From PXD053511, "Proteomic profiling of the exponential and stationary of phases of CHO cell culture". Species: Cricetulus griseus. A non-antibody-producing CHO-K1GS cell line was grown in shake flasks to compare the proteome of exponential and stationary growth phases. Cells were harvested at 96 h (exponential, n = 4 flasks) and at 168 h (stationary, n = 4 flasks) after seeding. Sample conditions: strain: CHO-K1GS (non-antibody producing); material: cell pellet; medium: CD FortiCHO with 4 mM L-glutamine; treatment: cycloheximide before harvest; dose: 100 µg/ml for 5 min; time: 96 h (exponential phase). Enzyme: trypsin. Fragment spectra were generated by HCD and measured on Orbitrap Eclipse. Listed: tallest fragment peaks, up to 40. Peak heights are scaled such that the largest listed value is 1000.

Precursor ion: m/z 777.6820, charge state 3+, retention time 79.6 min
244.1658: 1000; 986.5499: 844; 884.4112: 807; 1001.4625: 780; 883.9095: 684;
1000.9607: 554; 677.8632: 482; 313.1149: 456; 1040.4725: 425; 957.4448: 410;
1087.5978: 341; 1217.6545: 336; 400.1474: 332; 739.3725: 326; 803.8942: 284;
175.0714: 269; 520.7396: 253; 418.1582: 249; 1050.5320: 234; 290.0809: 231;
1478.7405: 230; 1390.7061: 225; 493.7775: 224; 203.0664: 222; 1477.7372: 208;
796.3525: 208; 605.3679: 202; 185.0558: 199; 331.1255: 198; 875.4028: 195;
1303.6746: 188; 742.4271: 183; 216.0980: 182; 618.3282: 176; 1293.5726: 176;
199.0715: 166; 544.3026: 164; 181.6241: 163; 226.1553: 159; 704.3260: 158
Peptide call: DSQSFC[+57.0215]ESSSETPFHFTLPK
Estimated confidence: near certain, 99%
Other contenders: none found
Modified residues: carbamidomethylation on C6 | Chemical formula: C102H147N25O36S | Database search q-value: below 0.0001 | Precursor neutral mass: 2330.024 Da | Order not fixed by the main ion series: D1-S2, S10-E11, P13-F14, F16-L18, P19-K20
Interpreted peaks: y(2) at 244.1658, y(5) at 605.3679, y(6) at 742.4271, y(8) at 986.5499, y(8)++ at 493.7775, y(9) at 1087.5978, y(9)++ at 544.3026, y(11) at 1303.6746, y(12) at 1390.7061, y(13) at 1477.7372, y(13)++ at 739.3725, y(14)++ at 803.8942, y(15)++ at 883.9095, y(16)++ at 957.4448, y(17)++ at 1000.9607, b(2) at 203.0664, b(3) at 331.1255, b(4) at 418.1582, y(2)-H2O at 226.1553, y(15)-NH3++ at 875.4028, b(2)-H2O at 185.0558, b(3)-H2O at 313.1149, b(4)-H2O at 400.1474, a(2) at 175.0714, internal SQ at 216.0980, internal C[+57.0215]E at 290.0809, y(15)++ 13C at 884.4112, y(17)++ 13C at 1001.4625, y(13) 13C at 1478.7405